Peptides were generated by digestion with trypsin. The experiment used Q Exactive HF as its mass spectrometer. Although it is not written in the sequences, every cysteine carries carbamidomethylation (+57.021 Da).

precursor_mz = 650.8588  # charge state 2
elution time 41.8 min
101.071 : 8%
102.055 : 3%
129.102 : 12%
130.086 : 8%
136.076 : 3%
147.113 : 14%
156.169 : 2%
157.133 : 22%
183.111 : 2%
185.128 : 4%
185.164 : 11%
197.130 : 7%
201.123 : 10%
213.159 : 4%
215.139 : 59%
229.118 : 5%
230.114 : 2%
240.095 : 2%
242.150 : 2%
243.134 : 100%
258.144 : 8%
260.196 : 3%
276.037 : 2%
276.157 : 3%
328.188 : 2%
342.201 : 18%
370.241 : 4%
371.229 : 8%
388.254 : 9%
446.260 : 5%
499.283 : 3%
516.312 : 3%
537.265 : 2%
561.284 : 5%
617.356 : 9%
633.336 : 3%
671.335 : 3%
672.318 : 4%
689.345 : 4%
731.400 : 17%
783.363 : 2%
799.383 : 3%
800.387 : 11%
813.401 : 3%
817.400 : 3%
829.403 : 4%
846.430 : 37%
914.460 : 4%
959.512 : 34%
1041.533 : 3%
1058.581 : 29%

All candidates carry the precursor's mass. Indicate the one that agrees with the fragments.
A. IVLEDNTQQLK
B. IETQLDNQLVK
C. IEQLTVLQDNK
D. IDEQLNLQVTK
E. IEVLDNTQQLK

E - IEVLDNTQQLK. b and y ions with a match: 9 for A, 3 for B, 3 for C, 2 for D and 11 for E.

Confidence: 99%
Identified fragments:
101.071	immonium Q
102.055	immonium E
129.102	y1-H2O
130.086	y1-NH3
147.113	y1
185.164	internal-VL-CO
201.123	internal-EV-CO
213.159	internal-VL
215.139	a2
229.118	internal-EV
230.114	internal-TQ
242.150	internal-QL
243.134	b2
260.196	y2
328.188	internal-VLD
342.201	b3
370.241	y3-H2O
371.229	y3-NH3
388.254	y3
499.283	y4-NH3
516.312	y4
617.356	y5
731.400	y6
829.403	y7-NH3
846.430	y7
959.512	y8
1058.581	y9